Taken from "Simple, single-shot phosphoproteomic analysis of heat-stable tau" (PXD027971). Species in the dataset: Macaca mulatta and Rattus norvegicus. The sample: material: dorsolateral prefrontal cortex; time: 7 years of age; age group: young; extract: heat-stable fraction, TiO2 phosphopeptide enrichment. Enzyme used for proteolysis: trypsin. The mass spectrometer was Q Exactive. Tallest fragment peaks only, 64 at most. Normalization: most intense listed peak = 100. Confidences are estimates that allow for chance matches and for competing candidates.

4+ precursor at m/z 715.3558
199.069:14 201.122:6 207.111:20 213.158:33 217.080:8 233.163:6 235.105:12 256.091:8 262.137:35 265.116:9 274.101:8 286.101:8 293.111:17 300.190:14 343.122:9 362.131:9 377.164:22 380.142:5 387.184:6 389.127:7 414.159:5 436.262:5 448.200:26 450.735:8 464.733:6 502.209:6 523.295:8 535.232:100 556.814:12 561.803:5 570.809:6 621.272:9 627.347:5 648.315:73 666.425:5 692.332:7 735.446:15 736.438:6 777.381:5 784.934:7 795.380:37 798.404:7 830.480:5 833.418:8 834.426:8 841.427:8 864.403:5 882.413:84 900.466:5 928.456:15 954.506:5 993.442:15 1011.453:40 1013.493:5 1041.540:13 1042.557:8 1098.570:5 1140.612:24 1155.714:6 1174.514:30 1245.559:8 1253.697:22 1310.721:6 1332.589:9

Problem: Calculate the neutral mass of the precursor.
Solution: 2857.394 Da, obtained as 4 × (m/z − 1.00728).

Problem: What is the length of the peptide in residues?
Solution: A total of 26 residues.

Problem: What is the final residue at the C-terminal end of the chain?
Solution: It is lysine (K).

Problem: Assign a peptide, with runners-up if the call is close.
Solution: VLSPLRS[+79.9663]PPLIGSESAYESFLSADDK
Est. probability: 0.98
Close rivals: none found

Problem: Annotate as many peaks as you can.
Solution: 199.07 is int(SE-H2O); 201.12 is int(LS); 207.11 is int(AY-CO); 213.16 is b2; 217.08 is int(SE); 235.11 is int(AY); 256.09 is int(GSE-H2O); 262.14 is y2; 265.12 is int(YE-CO); 274.10 is int(GSE); 293.11 is int(YE); 300.19 is b3; 362.13 is int(YES-H2O); 377.16 is y3; 380.14 is int(YES); 387.18 is int(IGSE); 389.13 is int(SADD); 448.20 is y4; 535.23 is y5; 561.80 is b10-H2O++; 570.81 is b10++; 627.35 is b11++; 648.32 is y6; 666.43 is b6; 735.45 is b7-H3PO4; 777.38 is y7-H2O; 795.38 is y7; 798.40 is b15-H2O++; 833.42 is b7; 834.43 is b16-NH3++; 864.40 is y8-H2O; 882.41 is y8; 993.44 is y9-H2O; 1011.45 is y9; 1140.61 is b10; 1155.71 is b11-H3PO4; 1174.51 is y10; 1245.56 is y11; 1253.70 is b11; 1310.72 is b12; 1332.59 is y12

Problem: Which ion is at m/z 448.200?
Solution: The peak at m/z 448.200 comes from y4, that is, the last 4 residues (ADDK), charge 1+.

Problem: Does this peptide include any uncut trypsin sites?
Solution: Cleavage was missed after R6, for a total of 1.